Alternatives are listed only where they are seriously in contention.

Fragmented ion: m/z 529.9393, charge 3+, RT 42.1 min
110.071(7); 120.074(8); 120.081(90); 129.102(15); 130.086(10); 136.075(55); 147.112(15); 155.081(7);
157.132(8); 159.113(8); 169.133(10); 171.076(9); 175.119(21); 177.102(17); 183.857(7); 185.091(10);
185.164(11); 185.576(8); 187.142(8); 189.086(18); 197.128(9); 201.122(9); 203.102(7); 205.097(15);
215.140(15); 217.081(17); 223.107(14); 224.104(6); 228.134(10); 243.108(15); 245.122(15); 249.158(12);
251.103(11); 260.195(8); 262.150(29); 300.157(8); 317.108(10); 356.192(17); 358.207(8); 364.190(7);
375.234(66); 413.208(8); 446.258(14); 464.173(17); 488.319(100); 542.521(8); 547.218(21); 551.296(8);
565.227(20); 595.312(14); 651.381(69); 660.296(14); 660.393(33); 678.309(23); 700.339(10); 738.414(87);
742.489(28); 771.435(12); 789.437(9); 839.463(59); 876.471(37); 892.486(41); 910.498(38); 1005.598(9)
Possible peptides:
  FGGSDTLATSYILSR, confident, 99%
PTMs: none | Calculated monoisotopic mass: 1586.7940 Da | Explained intensity: 70% | Backbone bonds with an ion: 11 of 14 | Protein: Electron transfer flavoprotein small subunit (etfB, E6MI06) | Protein positions: 90-104 | Stretches of unproven order: F1-G2, G3-D5
Peak identities:
mz,ion
488.319,y4
120.081,imm F
738.414,y6
651.381,y5
375.234,y3
839.463,y7
136.075,imm Y
892.486,y8-H2O
910.498,y8
262.150,y2
678.309,b7
175.119,y1
547.218,b6-H2O
565.227,b6
189.086,int(TS)
464.173,b5
177.102,a2
217.081,int(DT)
205.097,b2
245.122,y2-NH3
215.140,int(TL)
660.296,b7-H2O
223.107,int(SY-CO)
251.103,int(SY)
317.108,int(GGSD)
197.128,int(TL-H2O)
201.122,int(LS)
171.076,int(TS-H2O)
187.142,int(TL-CO)
358.207,y3-NH3

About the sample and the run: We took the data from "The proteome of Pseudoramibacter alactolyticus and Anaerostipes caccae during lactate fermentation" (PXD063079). Species listed for the study: Anaerostipes caccae and Pseudoramibacter alactolyticus. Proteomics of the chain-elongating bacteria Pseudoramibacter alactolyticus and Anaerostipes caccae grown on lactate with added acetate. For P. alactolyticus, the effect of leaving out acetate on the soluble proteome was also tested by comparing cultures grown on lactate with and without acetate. Sample conditions: material: cells; time: mid-exponential phase. Protein digestion was performed with trypsin. Spectra were acquired by HCD fragmentation; the instrument was Q Exactive.